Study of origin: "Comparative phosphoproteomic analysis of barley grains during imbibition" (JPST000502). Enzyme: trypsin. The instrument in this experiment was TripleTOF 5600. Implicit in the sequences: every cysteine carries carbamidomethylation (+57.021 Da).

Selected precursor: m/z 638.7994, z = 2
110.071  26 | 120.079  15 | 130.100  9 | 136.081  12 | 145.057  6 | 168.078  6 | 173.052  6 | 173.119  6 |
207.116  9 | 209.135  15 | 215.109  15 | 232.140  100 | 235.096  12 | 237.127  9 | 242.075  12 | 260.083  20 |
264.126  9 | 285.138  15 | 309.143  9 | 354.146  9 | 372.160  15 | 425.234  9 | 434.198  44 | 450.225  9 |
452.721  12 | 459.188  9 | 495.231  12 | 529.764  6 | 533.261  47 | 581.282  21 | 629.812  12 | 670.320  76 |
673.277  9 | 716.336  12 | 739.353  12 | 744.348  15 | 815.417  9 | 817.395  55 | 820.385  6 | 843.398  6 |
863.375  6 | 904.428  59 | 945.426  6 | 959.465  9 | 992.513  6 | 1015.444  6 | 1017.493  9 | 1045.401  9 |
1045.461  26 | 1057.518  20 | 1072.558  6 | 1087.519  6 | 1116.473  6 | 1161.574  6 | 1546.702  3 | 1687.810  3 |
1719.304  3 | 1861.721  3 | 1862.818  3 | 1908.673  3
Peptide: DGSLSFHVSDGR
Assignment confidence: 0.99
Other possibilities: none
PTMs: none
Monoisotopic mass: 1275.5844 Da
Intensity explained: 60%
Backbone bonds with an ion: 8 of 11
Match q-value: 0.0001
Neutral mass: 1275.584 Da
Stretches of unproven order: G2-S3, S9-D10, G11-R12
Ions assigned: imm. H 110.071 | imm. F 120.079 | y2 232.140 | b3-18 242.075 | b3 260.083 | y4 434.198 | y8^2 452.721 | y5 533.261 | y11^2 581.282 | y6 670.320 | y7 817.395 | b8 843.398 | y8 904.428 | y9 1017.493 | b10 1045.461 | y10-17 1087.519 | y11 1161.574